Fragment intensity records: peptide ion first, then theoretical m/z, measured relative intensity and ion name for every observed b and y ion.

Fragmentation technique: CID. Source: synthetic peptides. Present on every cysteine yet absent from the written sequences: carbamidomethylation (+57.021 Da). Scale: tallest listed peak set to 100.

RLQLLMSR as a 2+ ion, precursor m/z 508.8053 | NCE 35
[175.119, 47] (y1+)
[253.641, 13] (y4++)
[262.151, 13] (y2+)
[393.191, 13] (y3+)
[398.251, 20] (b3+)
[430.755, 13] (y7++)
[619.360, 27] (y5+)
[624.419, 100] (b5+)
[747.418, 47] (y6+)
[755.460, 93] (b6+)
[842.492, 87] (b7+)
[860.502, 100] (y7+)

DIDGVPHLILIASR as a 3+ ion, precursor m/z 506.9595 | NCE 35
[229.118, 14] (b2+)
[333.188, 2] (y3+)
[344.145, 3] (b3+)
[446.272, 3] (y4+)
[461.795, 2] (y8++)
[480.761, 3] (b9++)
[510.322, 3] (y9++)
[537.303, 1] (b10++)
[559.356, 6] (y5+)
[588.367, 23] (y11++)
[593.845, 2] (b11++)
[645.880, 100] (y12++)
[672.440, 3] (y6+)
[785.524, 3] (y7+)

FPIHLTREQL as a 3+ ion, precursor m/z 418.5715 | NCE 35
[132.102, 2] (y1+)
[245.128, 3] (b2+)
[248.139, 2] (b4++)
[304.681, 2] (b5++)
[380.222, 6] (y6++)
[448.751, 11] (y7++)
[495.271, 7] (b4+)
[497.777, 2] (b8++)
[505.293, 35] (y8++)
[545.304, 22] (y4+)
[553.819, 100] (y9++)
[561.806, 16] (b9++)
[646.352, 7] (y5+)
[759.436, 4] (y6+)

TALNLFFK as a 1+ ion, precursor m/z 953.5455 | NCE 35
[286.176, 2] (b3+)
[294.181, 17] (y2+)
[400.219, 15] (b4+)
[441.250, 100] (y3+)
[513.303, 43] (b5+)
[554.334, 51] (y4+)
[660.372, 51] (b6+)
[668.377, 55] (y5+)
[781.461, 67] (y6+)
[807.440, 45] (b7+)
[852.498, 9] (y7+)

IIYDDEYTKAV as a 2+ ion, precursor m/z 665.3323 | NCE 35
[227.175, 18] (b2+)
[317.218, 8] (y3+)
[390.239, 5] (b3+)
[418.266, 8] (y4+)
[505.266, 5] (b4+)
[552.248, 15] (y9++)
[571.274, 43] (b9++)
[581.329, 10] (y5+)
[606.793, 100] (b10++)
[608.790, 5] (y10++)
[620.293, 8] (b5+)
[710.372, 5] (y6+)
[749.335, 8] (b6+)
[825.399, 8] (y7+)
[912.399, 10] (b7+)
[940.426, 15] (y8+)
[1013.446, 20] (b8+)
[1103.489, 85] (y9+)
[1141.541, 40] (b9+)
[1212.578, 20] (b10+)

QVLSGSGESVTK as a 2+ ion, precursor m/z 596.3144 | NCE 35
[228.134, 15] (b2+)
[248.160, 15] (y2+)
[341.218, 15] (b3+)
[426.209, 8] (y9++)
[434.261, 23] (y4+)
[482.751, 54] (y10++)
[563.304, 8] (y5+)
[620.325, 54] (y6+)
[707.357, 23] (y7+)
[764.378, 85] (y8+)
[851.411, 100] (y9+)
[964.495, 69] (y10+)

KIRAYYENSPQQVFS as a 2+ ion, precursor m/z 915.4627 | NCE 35
[398.287, 3] (b3+)
[462.751, 1] (b7++)
[469.325, 3] (b4+)
[480.245, 1] (y4+)
[519.772, 2] (b8++)
[563.288, 1] (b9++)
[611.814, 5] (b10++)
[632.388, 10] (b5+)
[675.844, 2] (b11++)
[705.357, 15] (y6+)
[739.873, 22] (b12++)
[789.407, 100] (b13++)
[792.389, 8] (y7+)
[794.873, 3] (y13++)
[795.451, 10] (b6+)
[851.415, 9] (y14++)
[862.941, 62] (b14++)
[906.432, 33] (y8+)
[924.494, 10] (b7+)
[1035.474, 4] (y9+)
[1038.537, 16] (b8+)
[1125.569, 21] (b9+)
[1198.537, 2] (y10+)
[1222.621, 2] (b10+)
[1350.680, 10] (b11+)
[1361.601, 1] (y11+)
[1432.638, 1] (y12+)
[1478.739, 4] (b12+)
[1577.807, 2] (b13+)
[1588.739, 3] (y13+)

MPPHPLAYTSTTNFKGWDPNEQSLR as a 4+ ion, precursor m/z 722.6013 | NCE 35
[288.203, 2] (y2+)
[316.672, 3] (y5++)
[326.153, 3] (b3+)
[337.178, 2] (b6++)
[372.697, 3] (b7++)
[373.693, 3] (y6++)
[375.235, 5] (y3+)
[422.220, 33] (y7++)
[443.890, 2] (y11+++)
[454.228, 5] (b8++)
[463.212, 9] (b4+)
[479.733, 7] (y8++)
[492.913, 2] (y12+++)
[503.294, 17] (y4+)
[504.752, 9] (b9++)
[530.927, 5] (y13+++)
[548.268, 10] (b10++)
[560.265, 5] (b5+)
[562.948, 5] (b15+++)
[564.609, 5] (y14+++)
[572.773, 7] (y9++)
[581.956, 2] (b16+++)
[598.792, 9] (b11++)
[601.283, 9] (y10++)
[627.303, 7] (y16+++)
[632.336, 16] (y5+)
[643.982, 10] (b17+++)
[649.316, 21] (b12++)
[660.985, 19] (y17+++)
[665.331, 90] (y11++)
[673.349, 17] (b6+)
[682.324, 31] (b18+++)
[706.337, 17] (b13++)
[714.675, 41] (b19+++)
[715.340, 5] (y18+++)
[738.865, 12] (y12++)
[744.386, 7] (b7+)
[746.379, 7] (y6+)
[752.690, 9] (b20+++)
[776.713, 10] (y20+++)
[779.872, 3] (b14++)
[795.887, 48] (y13++)
[809.064, 9] (y21+++)
[838.390, 14] (b22+++)
[843.432, 34] (y7+)
[843.919, 19] (b15++)
[846.410, 47] (y14++)
[854.751, 9] (y22+++)
[867.401, 9] (b23+++)
[872.430, 9] (b16++)
[887.102, 38] (y23+++)
[896.934, 31] (y15++)
[907.449, 28] (b8+)
[919.452, 100] (y24+++)
[940.450, 47] (y16++)
[958.459, 9] (y8+)
[965.469, 17] (b17++)
[990.974, 16] (y17++)
[1008.497, 9] (b9+)
[1022.983, 62] (b18++)
[1071.509, 3] (b19++)
[1072.506, 7] (y18++)
[1095.529, 5] (b10+)
[1108.024, 5] (y19++)
[1128.531, 7] (b20++)
[1164.566, 2] (y20++)
[1196.577, 3] (b11+)
[1201.560, 3] (y10+)
[1213.093, 5] (y21++)
[1297.625, 2] (b12+)

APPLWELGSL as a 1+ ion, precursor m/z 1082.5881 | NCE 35
[379.234, 3] (b4+)
[389.239, 2] (y4+)
[565.313, 21] (b5+)
[694.356, 48] (b6+)
[704.361, 9] (y6+)
[807.440, 100] (b7+)
[864.461, 58] (b8+)
[914.498, 18] (y8+)
[951.493, 60] (b9+)
[1011.551, 16] (y9+)

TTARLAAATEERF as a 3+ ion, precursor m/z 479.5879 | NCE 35
[166.086, 3] (y1+)
[203.103, 13] (b2+)
[226.119, 3] (y3++)
[272.166, 3] (b5++)
[290.640, 3] (y4++)
[307.685, 13] (b6++)
[322.187, 6] (y2+)
[341.164, 39] (y5++)
[343.203, 12] (b7++)
[376.682, 16] (y6++)
[378.722, 36] (b8++)
[412.201, 22] (y7++)
[429.246, 39] (b9++)
[430.241, 9] (b4+)
[447.719, 7] (y8++)
[451.230, 100] (y3+)
[493.767, 18] (b10++)
[543.325, 3] (b5+)
[558.288, 4] (b11++)
[580.273, 36] (y4+)
[582.312, 4] (y10++)
[614.362, 16] (b6+)
[617.831, 30] (y11++)
[636.339, 42] (b12++)
[668.354, 4] (y12++)
[681.320, 37] (y5+)
[685.399, 24] (b7+)
[752.357, 7] (y6+)
[756.436, 18] (b8+)
[823.394, 4] (y7+)
[857.484, 1] (b9+)

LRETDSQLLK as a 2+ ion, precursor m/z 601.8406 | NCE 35
[260.197, 16] (y2+)
[270.192, 6] (b2+)
[351.674, 3] (b6++)
[373.281, 10] (y3+)
[399.235, 3] (b3+)
[415.704, 12] (b7++)
[467.248, 1] (y8++)
[472.246, 15] (b8++)
[500.283, 4] (b4+)
[501.340, 3] (y4+)
[528.788, 5] (b9++)
[545.299, 3] (y9++)
[588.372, 88] (y5+)
[615.310, 100] (b5+)
[702.342, 4] (b6+)
[703.398, 3] (y6+)
[804.446, 5] (y7+)
[830.400, 45] (b7+)
[933.489, 11] (y8+)
[943.484, 80] (b8+)
[1056.568, 66] (b9+)

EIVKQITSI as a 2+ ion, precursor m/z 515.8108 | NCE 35
[219.134, 90] (y2+)
[243.134, 17] (b2+)
[320.182, 100] (y3+)
[342.202, 10] (b3+)
[394.747, 17] (y7++)
[433.266, 12] (y4+)
[450.263, 17] (b8++)
[451.289, 5] (y8++)
[470.297, 2] (b4+)
[561.324, 27] (y5+)
[598.356, 2] (b5+)
[689.419, 59] (y6+)
[711.440, 34] (b6+)
[788.488, 44] (y7+)
[812.488, 46] (b7+)
[899.520, 15] (b8+)

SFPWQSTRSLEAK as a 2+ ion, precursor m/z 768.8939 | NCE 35
[218.150, 2] (y2+)
[547.309, 2] (y5+)
[603.317, 1] (y10++)
[651.844, 100] (y11++)
[695.841, 1] (b12++)
[703.410, 2] (y6+)
[725.378, 4] (y12++)
[804.457, 2] (y7+)
[891.489, 10] (y8+)
[990.479, 2] (b8+)
[1019.548, 7] (y9+)
[1077.511, 1] (b9+)
[1190.595, 4] (b10+)
[1205.627, 3] (y10+)
[1302.680, 6] (y11+)
[1319.638, 16] (b11+)
[1390.675, 6] (b12+)